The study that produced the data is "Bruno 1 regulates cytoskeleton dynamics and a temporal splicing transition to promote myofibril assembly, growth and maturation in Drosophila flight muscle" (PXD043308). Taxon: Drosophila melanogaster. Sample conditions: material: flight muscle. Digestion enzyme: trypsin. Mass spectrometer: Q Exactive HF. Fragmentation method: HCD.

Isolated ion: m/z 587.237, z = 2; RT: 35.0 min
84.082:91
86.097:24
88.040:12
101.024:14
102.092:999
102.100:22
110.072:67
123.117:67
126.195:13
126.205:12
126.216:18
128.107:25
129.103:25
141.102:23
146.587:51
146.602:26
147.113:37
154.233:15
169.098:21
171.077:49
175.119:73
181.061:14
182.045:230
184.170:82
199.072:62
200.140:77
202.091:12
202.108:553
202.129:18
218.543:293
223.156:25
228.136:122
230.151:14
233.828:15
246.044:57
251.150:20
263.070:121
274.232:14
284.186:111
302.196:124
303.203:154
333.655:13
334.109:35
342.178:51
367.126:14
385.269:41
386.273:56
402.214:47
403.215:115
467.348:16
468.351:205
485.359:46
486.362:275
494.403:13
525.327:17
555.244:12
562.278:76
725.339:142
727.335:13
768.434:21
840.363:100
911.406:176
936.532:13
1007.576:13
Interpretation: DM(ox)ADYC(cam)VQR 90%
Mods: oxidation on M2 and carbamidomethylation on C6 | Chemical formula: C46H72N14O18S2 | Matched intensity: 15% | Bond coverage: 5 of 8 | Protein: Spectrin alpha chain (alpha-Spec, P13395) | Position in protein: 2378-2386 | Species: Drosophila melanogaster | Measured neutral mass: 1172.459 Da
Annotation: 88.04: a1, 175.12: y1, 199.07: b2-CH4SO, 263.07: b2, 334.11: b3, 562.28: y4, 725.34: y5, 840.36: y6, 911.41: y7